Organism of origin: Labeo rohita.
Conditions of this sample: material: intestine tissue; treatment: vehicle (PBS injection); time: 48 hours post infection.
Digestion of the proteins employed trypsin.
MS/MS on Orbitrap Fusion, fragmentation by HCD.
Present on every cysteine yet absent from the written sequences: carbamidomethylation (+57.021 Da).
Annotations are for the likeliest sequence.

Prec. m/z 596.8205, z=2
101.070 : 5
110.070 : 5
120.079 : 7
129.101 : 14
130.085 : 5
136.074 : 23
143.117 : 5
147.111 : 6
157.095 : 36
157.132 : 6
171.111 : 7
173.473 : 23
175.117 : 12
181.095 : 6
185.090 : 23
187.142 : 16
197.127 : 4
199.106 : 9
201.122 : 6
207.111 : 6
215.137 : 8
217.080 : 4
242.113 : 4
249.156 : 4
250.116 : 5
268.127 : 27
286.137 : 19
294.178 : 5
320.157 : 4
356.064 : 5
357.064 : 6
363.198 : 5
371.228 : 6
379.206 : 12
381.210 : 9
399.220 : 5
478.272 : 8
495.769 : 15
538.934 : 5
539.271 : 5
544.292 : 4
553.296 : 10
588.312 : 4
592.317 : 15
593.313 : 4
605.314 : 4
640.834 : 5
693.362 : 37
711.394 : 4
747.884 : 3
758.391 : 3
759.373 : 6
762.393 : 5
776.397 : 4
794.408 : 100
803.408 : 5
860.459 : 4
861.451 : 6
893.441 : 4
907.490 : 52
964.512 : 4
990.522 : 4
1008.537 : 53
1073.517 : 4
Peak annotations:
imm(F): 120.079
a2: 157.095
internal-PT-CO: 171.111
y1: 175.117
internal-PT-H2O: 181.095
b2: 185.090
internal-TL-CO: 187.142
internal-TL-H2O: 197.127
internal-PT: 199.106
internal-TL: 215.137
b3-H2O: 268.127
b3: 286.137
a4: 371.228
y3: 379.206
b4-H2O: 381.210
b4: 399.220
y4: 478.272
y9-H2O^2+: 495.769
y10-H2O^2+: 544.292
y10^2+: 553.296
y5: 592.317
y6: 693.362
y7-H2O: 776.397
y7: 794.408
y8: 907.490
y9-H2O: 990.522
y9: 1008.537
Possible peptides: {"SPTLTTNVGFR": 0.99}
PTMs: none; Calculated monoisotopic mass: 1191.6248 Da; Intensity explained: 70%; Source protein: Collagen alpha-6(VI) chain (H4Q32_017381, A0ABQ8LZM1); Neutral mass: 1191.626 Da